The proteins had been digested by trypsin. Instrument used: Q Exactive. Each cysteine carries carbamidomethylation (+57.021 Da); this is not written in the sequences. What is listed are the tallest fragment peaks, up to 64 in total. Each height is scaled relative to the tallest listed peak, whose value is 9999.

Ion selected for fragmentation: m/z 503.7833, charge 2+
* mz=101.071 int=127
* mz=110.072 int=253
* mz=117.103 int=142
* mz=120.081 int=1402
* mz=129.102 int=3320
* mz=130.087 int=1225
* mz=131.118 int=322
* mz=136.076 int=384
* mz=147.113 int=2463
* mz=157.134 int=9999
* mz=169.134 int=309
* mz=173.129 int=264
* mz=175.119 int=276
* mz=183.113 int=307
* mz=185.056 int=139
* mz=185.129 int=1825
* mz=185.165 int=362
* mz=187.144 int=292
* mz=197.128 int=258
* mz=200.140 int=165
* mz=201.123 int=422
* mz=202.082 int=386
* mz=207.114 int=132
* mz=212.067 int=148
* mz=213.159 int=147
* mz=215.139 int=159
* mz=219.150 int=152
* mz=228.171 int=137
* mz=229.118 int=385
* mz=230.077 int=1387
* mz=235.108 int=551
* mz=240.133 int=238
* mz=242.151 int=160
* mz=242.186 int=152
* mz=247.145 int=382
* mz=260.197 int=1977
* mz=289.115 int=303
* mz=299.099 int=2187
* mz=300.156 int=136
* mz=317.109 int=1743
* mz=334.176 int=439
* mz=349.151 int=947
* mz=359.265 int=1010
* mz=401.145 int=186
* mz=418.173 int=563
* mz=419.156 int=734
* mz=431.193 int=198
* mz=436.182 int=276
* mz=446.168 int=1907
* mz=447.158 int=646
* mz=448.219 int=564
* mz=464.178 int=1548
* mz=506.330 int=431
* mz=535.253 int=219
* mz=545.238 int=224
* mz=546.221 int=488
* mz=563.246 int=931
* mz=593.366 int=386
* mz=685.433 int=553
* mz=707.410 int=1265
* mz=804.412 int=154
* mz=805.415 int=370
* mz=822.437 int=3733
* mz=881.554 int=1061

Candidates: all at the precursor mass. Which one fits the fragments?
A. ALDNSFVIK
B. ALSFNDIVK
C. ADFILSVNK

The answer is A.

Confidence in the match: 0.99
Peak assignments:
mz,ion
120.081,imm. F
129.102,y1-H2O
130.087,y1-NH3
147.113,y1
157.134,a2
185.129,b2
185.165,int. VI-CO
201.123,int. LD-CO
202.082,int. NS
207.114,int. SF-CO
213.159,int. VI
219.150,int. FV-CO
229.118,int. LD
230.077,int. DN
235.108,int. SF
242.186,y2-H2O
247.145,int. FV
260.197,y2
299.099,int. DNS-H2O
300.156,b3
317.109,int. DNS
334.176,int. SFV
349.151,int. NSF
359.265,y3
448.219,int. NSFV
464.178,int. DNSF
506.330,y4
593.366,y5
707.410,y6
805.415,y7-NH3
822.437,y7